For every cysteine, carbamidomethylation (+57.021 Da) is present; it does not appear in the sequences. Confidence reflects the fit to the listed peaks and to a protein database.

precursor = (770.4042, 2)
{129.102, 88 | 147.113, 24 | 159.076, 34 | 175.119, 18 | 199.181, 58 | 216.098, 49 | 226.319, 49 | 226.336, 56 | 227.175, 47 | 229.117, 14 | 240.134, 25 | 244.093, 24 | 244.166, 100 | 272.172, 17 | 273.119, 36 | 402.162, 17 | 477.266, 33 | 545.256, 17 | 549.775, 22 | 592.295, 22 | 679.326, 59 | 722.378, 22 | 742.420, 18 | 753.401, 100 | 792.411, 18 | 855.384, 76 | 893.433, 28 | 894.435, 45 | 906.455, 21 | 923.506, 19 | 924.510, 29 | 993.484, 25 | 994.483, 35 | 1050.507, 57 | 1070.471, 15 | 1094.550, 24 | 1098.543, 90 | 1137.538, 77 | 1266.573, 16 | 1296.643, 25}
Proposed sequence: IISQPGPGSESKDPK 90%
PTMs: none; Theoretical neutral mass: 1538.7940 Da; Error: -0.1 ppm; Share of listed intensity explained: 29%; Cleavages seen: 4 of 14; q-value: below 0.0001; Protein match: Protein piccolo (Pclo, Q9JKS6); Location: 781-795; Taxon: Rattus norvegicus; Observed mass: 1538.794 Da; Order not fixed by the main ion series: S3-Q4, P5-D13
Peak labels:
{129.102, 88 y1-H2O | 147.113, 24 y1 | 159.076, 34 n/a | 175.119, 18 n/a | 199.181, 58 a2 | 216.098, 49 n/a | 226.319, 49 n/a | 226.336, 56 n/a | 227.175, 47 b2 | 229.117, 14 n/a | 240.134, 25 n/a | 244.093, 24 n/a | 244.166, 100 y2 | 272.172, 17 n/a | 273.119, 36 n/a | 402.162, 17 n/a | 477.266, 33 n/a | 545.256, 17 n/a | 549.775, 22 y11^2+ | 592.295, 22 n/a | 679.326, 59 n/a | 722.378, 22 n/a | 742.420, 18 n/a | 753.401, 100 n/a | 792.411, 18 n/a | 855.384, 76 n/a | 893.433, 28 n/a | 894.435, 45 n/a | 906.455, 21 n/a | 923.506, 19 n/a | 924.510, 29 n/a | 993.484, 25 n/a | 994.483, 35 n/a | 1050.507, 57 n/a | 1070.471, 15 n/a | 1094.550, 24 n/a | 1098.543, 90 y11 | 1137.538, 77 n/a | 1266.573, 16 n/a | 1296.643, 25 b13}
Apparently also in the isolation window: TGNESGSNLSDSGSVK [z=2] - b2 159.08, b3 273.12, b4 402.16, y5 477.27, y6 592.30, y7 679.33, y8 792.41, y9 906.46, y10 993.48, y11 1050.51, y12 1137.54, y13 1266.57

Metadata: Taxon: Rattus norvegicus. The study asks how androgen deprivation by orchiectomy changes the visual cortex proteome of male Brown Norway rats. It also tests whether brain-targeted estradiol delivery from DHED prodrug eye drops reverses these changes. The discovery comparison is intact (naive) versus orchiectomized rats, n=5 each; a second set compares orchiectomized rats given DHED or vehicle eye drops for 21 days. Recorded for this sample: strain: Brown Norway; material: visual cortex; treatment: orchiectomy. Cleavage enzyme: trypsin. The measurements were made on Orbitrap Exploris 480.